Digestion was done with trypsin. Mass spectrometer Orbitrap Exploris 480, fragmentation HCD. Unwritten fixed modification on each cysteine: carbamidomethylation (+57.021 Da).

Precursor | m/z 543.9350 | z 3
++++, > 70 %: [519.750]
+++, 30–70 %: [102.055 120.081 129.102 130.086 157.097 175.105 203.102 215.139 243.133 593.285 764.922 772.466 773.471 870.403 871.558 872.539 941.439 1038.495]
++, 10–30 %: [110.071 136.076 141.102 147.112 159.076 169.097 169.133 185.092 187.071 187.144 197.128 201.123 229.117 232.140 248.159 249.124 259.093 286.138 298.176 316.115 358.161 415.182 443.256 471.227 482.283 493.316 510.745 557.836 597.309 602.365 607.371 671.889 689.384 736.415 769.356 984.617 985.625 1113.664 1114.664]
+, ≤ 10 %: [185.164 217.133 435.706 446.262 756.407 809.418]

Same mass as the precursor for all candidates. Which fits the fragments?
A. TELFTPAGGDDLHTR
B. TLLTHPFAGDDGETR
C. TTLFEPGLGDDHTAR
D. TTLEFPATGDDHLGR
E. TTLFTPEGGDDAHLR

D. Matched fragment ions of the b and y series: 6 for A, 1 for B, 5 for C, 12 for D and 1 for E.

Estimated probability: 99%
What each peak is:
- 102.055: imm. E
- 110.071: imm. H
- 120.081: imm. F
- 175.105: a2
- 185.092: b2-18
- 203.102: b2
- 232.140: y2
- 298.176: b3-18
- 435.706: y8(2+)
- 471.227: y9(2+)
- 482.283: y4
- 510.745: y10-18(2+)
- 519.750: y10(2+)
- 593.285: y11(2+)
- 597.309: y5
- 769.356: y7
- 870.403: y8
- 941.439: y9
- 1038.495: y10
Likely also present: VGEEVEIVGIRPTTK (3+, m/z 542.97): y1 147.112, b2 157.097, y2 248.159, b3 286.138, b4 415.182, y4 446.262, y7 772.466, y9 984.617, y10 1113.664